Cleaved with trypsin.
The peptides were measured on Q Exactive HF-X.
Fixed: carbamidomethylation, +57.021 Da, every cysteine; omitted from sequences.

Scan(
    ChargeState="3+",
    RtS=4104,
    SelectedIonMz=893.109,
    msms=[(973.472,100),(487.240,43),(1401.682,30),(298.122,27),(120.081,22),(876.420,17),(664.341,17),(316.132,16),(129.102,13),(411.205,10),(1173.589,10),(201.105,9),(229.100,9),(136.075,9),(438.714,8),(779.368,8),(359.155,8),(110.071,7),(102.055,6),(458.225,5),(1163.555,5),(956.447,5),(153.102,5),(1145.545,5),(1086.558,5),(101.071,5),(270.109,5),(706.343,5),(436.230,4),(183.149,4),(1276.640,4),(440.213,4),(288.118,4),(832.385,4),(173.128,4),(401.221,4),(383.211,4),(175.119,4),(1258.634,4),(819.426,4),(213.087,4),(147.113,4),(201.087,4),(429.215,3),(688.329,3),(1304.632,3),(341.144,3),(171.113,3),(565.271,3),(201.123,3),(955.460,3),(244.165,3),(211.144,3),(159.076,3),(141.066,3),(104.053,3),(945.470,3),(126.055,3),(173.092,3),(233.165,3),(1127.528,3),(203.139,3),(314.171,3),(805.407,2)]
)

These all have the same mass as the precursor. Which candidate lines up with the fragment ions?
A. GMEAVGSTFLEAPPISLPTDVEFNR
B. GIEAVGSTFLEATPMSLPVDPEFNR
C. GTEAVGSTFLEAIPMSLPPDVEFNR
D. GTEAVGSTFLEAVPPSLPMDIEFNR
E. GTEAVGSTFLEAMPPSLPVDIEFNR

Select C (GTEAVGSTFLEAIPMSLPPDVEFNR).

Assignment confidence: 0.99
Annotated peaks: immonium E 102.055, immonium M 104.053, immonium F 120.081, b2-H2O 141.066, b2 159.076, AV internal 171.113, EA-CO internal 173.092, SL-CO internal 173.128, y1 175.119, IP-CO internal 183.149, EA internal 201.087, PM-CO internal 201.105, SL internal 201.123, IP internal 211.144, PD internal 213.087, PM internal 229.100, b3-H2O 270.109, b3 288.118, PMS-H2O internal 298.122, LEA internal 314.171, PMS internal 316.132, b4-H2O 341.144, b4 359.155, IPMS internal 429.215, y3 436.230, y7^2 438.714, b5-H2O 440.213, b5 458.225, y8^2 487.240, y4 565.271, y5 664.341, y6 779.368, b9-H2O 832.385, y7 876.420, b10-H2O 945.470, y8-H2O 955.460, y8-NH3 956.447, y8 973.472, y9 1086.558, b12-H2O 1145.545, b12 1163.555, y10 1173.589, b13-H2O 1258.634, b13 1276.640, y11 1304.632, y12 1401.682